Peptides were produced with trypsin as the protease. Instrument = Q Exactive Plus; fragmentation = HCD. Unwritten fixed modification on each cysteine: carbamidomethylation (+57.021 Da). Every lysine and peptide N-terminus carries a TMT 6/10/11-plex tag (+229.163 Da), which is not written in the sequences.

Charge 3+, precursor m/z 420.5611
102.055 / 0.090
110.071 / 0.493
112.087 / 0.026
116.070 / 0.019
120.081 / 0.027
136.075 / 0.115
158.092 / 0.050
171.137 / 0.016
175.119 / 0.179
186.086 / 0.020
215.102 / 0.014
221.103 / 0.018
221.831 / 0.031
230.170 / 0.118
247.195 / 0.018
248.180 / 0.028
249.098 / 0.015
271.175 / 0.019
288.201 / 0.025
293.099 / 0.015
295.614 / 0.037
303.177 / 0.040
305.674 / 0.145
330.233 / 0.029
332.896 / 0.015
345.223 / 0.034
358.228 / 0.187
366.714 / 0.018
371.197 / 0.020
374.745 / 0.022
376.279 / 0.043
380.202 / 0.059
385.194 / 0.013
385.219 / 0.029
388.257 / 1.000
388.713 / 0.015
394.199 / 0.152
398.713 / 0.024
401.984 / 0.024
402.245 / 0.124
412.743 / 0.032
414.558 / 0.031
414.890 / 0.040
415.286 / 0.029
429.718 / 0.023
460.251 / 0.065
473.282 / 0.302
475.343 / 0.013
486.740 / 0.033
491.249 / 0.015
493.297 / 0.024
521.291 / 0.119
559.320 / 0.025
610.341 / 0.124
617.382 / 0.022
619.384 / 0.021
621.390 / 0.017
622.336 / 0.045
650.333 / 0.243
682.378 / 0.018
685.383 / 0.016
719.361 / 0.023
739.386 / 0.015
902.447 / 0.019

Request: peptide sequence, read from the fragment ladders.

Neutral mass 1258.661 Da (precursor m/z 420.5611, 3+).

The y series is read from the C-terminus and starts from water plus a proton (19.018):
y1 175.119: +156.101 = R
y2 288.201: +113.082 = L/I
y3 402.245: +114.044 = N
y4 473.282: +71.037 = A
y5 610.341: +137.059 = H
y6 739.386: +129.045 = E
y7 902.447: +163.061 = Y
Whole peptide (MH+) minus the last y ion: 357.22 = Q with the terminal +229.16

b ladder as read from the N-terminus, with a proton (1.007) as the base:
b1 358.228: +357.221 = Q with the terminal +229.16
b2 521.291: +163.063 = Y
b3 650.333: +129.042 = E

With a calculated mass of 1258.662 Da, QYEHANIR is the matched peptide. The mass differences alone cannot distinguish L from I.

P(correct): 0.99
Ions assigned:
  110.071 H immonium
  473.282 y4+
  650.333 b3+
  358.228 b1+
  175.119 y1+
  394.199 b4++
  305.674 y5++
  610.341 y5+
  402.245 y3+
  521.291 b2+
  230.170 whole tag
  136.075 Y immonium
  102.055 E immonium
  158.092 y1-NH3+
  622.336 a3+
  414.890 precursor-H2O+++ M+1
  486.740 b6++
  414.558 precursor-H2O+++
  385.219 y3-NH3+
  330.233 a1+
  112.087 R-NH3 immonium
  288.201 y2+
  493.297 a2+
  429.718 b5++
  186.086 int(AN)
  271.175 y2-NH3+
  902.447 y7+
  739.386 y6+
  385.194 b4-H2O++